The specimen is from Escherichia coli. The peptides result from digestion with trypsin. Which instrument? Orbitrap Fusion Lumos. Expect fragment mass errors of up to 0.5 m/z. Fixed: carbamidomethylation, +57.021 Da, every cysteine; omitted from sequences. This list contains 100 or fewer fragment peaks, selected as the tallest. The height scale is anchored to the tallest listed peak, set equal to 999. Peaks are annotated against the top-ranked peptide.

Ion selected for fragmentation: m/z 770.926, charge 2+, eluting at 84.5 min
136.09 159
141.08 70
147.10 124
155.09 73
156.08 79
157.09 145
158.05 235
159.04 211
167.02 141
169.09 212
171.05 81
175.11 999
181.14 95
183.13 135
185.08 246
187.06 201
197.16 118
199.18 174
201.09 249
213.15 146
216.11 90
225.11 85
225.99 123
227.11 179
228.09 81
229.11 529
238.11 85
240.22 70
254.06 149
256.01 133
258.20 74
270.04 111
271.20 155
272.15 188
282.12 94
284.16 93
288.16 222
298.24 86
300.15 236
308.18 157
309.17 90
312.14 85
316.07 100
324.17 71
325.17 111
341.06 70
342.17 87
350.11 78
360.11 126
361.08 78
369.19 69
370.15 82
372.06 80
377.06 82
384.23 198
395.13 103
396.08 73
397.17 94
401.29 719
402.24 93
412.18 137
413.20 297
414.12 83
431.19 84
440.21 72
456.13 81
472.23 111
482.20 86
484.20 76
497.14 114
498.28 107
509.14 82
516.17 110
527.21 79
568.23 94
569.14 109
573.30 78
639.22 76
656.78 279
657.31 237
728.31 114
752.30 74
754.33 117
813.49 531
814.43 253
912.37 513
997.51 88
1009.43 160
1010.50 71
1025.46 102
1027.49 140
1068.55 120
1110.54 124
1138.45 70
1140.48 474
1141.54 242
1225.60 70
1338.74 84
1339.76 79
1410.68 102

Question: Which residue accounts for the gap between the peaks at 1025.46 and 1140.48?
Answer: The interval measures 115.02 and matches aspartate (D), residue mass 115.03.

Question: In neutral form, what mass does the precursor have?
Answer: From (m/z − 1.00728) × 2 we get 1539.837 Da.

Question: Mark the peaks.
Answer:
| m/z | ion |
|---|---|
| 175.11 | y1+ +R |
| 288.16 | y2+ +L |
| 401.29 | y3+ +L |
| 516.17 | y4+ +D |
| 813.49 | y7+ +PSI |
| 229.11 | b2+ +ID |
| 300.15 | b3+ +A |
| 728.31 | b7+ |
| 912.37 | b9+ +PS |
| 1025.46 | b10+ +I |
| 1140.48 | b11+ +D |
| 157.09 | y1-H2O+ |
| 158.05 | y1-NH3+ |
| 271.20 | y2-NH3+ |
| 384.23 | y3-NH3+ |
| 1410.68 | y13-NH3+ |
| 282.12 | b3-H2O+ |
| 369.19 | b4-H2O+ |
| 497.14 | b5-H2O+ |
| 201.09 | a2+ |
| 272.15 | a3+ |
| 997.51 | a10+ |
| 1225.60 | a12+ |
| 1338.74 | a13+ |
| 402.24 | y3+ 13C |
| 814.43 | y7+ 13C |
| 1141.54 | b11+ 13C |

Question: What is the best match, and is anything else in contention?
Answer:
1) IDASQGRPSIDLLR - very high, 99%

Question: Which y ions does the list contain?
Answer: y1, y2, y3, y4 and y7.

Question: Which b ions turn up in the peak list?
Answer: b2, b3, b7, b9, b10 and b11.